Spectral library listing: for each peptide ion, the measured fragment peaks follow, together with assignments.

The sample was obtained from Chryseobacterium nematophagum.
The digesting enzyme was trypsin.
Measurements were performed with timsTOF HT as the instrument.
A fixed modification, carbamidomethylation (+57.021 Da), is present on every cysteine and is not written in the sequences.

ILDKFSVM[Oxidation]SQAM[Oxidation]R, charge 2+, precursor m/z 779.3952
244.128[1]
314.169[1]
470.297[2] <b_4>
608.286[2] <y_5>
608.790[3]
608.797[2] <y_10²⁺>
617.366[3] <b_5>
617.374[2]
634.311[2]
666.318[2]
691.320[1] <y_6-CH4SO>
722.347[2]
755.316[3] <y_6>
769.887[2]
770.878[3] <parent-NH3²⁺>
803.465[2] <b_7>
854.380[3] <y_7>
877.417[3] <y_8-CH4SO>
941.418[5] <y_8>
950.502[1] <b_8>
1024.482[3]
1024.488[1] <y_9-CH4SO>
1088.489[4] <y_9>
1090.474[1]
1216.584[4] <y_10>
1268.615[2]
1314.696[1]
1331.610[6] <y_11>
1429.782[3]
1444.694[6] <y_12>
1466.760[1]
1475.776[4]
1493.780[33]
1495.742[1]
1539.765[5]
1539.824[1]
1556.676[12]
1557.778[100] <parent>
1558.842[4]
1559.669[3]
1561.784[4]
1561.853[14]
Posterior probability: 0.99